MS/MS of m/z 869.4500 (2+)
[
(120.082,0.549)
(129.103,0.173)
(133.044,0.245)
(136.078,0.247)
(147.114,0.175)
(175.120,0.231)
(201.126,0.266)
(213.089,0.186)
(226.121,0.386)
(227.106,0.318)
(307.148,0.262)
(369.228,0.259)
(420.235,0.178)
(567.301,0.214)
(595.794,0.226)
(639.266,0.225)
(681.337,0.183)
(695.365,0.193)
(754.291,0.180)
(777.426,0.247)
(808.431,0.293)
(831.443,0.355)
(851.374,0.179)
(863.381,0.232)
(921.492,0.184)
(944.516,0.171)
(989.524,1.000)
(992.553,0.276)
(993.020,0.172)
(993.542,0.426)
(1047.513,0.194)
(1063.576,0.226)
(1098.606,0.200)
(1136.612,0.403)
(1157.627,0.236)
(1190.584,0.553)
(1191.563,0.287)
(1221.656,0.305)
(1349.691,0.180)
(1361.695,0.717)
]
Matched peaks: y1 +K = 147.114; y2 +C[Carbamidomethyl] = 307.148; y3 +L = 420.235; y4 +F = 567.301; y5 +Q = 695.365; y6 +L = 808.431; y8 +AI = 992.553; y9 +A = 1063.576; y11 +GT = 1221.656; y1-H2O = 129.103; a2 = 201.126; imm. F = 120.082; imm. C(cam) = 133.044
ID: EVC[Carbamidomethyl]GAGTAAILQFLC[Carbamidomethyl]K
Estimated probability: 0.99
Molecular formula: C75H124N20O23S2
Precursor mass error: +15.2 ppm
Intensity explained: 29%
Backbone bonds with an ion: 9 of 15
Protein match: E3 ubiquitin-protein ligase LRSAM1 (LRSAM1, Q6UWE0)
Observed mass: 1736.885 Da

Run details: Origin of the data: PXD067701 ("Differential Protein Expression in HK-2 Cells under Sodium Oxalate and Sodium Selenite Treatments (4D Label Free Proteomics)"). Taxon: Homo sapiens. Conditions of this sample: strain: HK-2; material: cells. The protease used was trypsin. Acquired on Q Exactive with HCD.